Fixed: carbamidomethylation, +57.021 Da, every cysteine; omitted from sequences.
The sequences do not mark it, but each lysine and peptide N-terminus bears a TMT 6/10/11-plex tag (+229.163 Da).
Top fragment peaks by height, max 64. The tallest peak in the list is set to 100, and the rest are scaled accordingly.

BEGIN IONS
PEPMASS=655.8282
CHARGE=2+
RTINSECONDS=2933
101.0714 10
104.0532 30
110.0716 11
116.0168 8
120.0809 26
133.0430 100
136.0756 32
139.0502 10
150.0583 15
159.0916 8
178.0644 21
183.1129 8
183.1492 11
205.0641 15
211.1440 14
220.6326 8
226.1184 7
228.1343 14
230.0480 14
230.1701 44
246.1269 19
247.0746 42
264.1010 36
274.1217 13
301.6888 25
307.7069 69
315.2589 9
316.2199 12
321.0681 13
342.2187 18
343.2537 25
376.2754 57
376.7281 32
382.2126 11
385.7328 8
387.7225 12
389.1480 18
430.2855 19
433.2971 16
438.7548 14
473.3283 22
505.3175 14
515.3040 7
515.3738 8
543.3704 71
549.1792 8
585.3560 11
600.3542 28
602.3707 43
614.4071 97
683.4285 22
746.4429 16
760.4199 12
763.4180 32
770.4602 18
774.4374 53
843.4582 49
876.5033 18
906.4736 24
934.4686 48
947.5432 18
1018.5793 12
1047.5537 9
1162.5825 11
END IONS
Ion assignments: 104.0532 = imm M; 133.0430 = imm C(cam); 150.0583 = y(1); 230.1701 = intact tag; 247.0746 = y(2)-NH3; 264.1010 = y(2); 315.2589 = a(1); 343.2537 = b(1); 430.2855 = b(2); 515.3738 = a(3); 543.3704 = b(3); 614.4071 = b(4); 746.4429 = a(5); 774.4374 = b(5); 906.4736 = a(6); 934.4686 = b(6); 1047.5537 = b(7)
Best candidate: ISLACCLNM (near certain)
Mods: only the fixed ones; Monoisotopic mass: 1309.6395 Da; Backbone bonds with an ion: 8 of 8; Observed mass: 1309.642 Da

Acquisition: Source species: Oceanidesulfovibrio marinus. The sample: run type: fraction series; strain: CS1; material: cells. Protease for the digest: trypsin. Acquisition: HCD on Q Exactive Plus.